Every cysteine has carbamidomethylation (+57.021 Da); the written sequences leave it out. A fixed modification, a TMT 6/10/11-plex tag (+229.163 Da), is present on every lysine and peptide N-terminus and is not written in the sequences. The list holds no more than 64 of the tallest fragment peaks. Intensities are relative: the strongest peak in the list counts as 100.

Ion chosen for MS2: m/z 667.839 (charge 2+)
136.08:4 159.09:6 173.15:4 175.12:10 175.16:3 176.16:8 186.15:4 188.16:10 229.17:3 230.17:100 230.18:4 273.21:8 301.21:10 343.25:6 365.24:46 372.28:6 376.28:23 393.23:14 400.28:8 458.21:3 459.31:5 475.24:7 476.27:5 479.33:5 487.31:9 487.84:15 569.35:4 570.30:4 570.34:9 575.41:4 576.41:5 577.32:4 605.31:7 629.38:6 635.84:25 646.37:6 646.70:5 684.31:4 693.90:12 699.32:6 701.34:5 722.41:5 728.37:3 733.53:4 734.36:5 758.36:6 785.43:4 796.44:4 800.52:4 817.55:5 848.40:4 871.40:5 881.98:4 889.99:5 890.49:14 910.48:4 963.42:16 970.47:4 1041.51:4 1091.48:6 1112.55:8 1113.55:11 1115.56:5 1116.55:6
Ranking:
#1 AVSM[+15.9949]PENWR (strong, 90%)
Modified residues: oxidation on M4
Theoretical neutral mass: 1333.6652 Da
Explained intensity: 41%
Backbone bonds with an ion: 6 of 8
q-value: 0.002
Observed mass: 1333.663 Da
Matched peaks:
| m/z | ion |
|---|---|
| 175.12 | y1 +R |
| 475.24 | y3 +NW |
| 701.34 | y5 +PE |
| 301.21 | b1 +A |
| 400.28 | b2 +V |
| 487.31 | b3 +S |
| 458.21 | y3-NH3 |
| 684.31 | y5-NH3 |
| 871.40 | y7-CH4SO |
| 970.47 | y8-CH4SO |
| 570.34 | b4-CH4SO |
| 796.44 | b6-CH4SO |
| 910.48 | b7-CH4SO |
| 273.21 | a1 |
| 372.28 | a2 |
| 459.31 | a3 |
| 635.84 | parent-CH4SO(2+) |
| 159.09 | Imm-W |
| 230.17 | intact tag |

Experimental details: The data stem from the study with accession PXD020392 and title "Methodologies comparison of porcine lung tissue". Origin (species): Sus scrofa domesticus. Conditions of this sample: material: lung tissue; tmt mix: control and hydrogen sulfide inhalation lung samples; fraction: fraction 4. Digestion of the proteins employed trypsin. For these measurements the instrument was Orbitrap Fusion Lumos and fragmentation was done by HCD.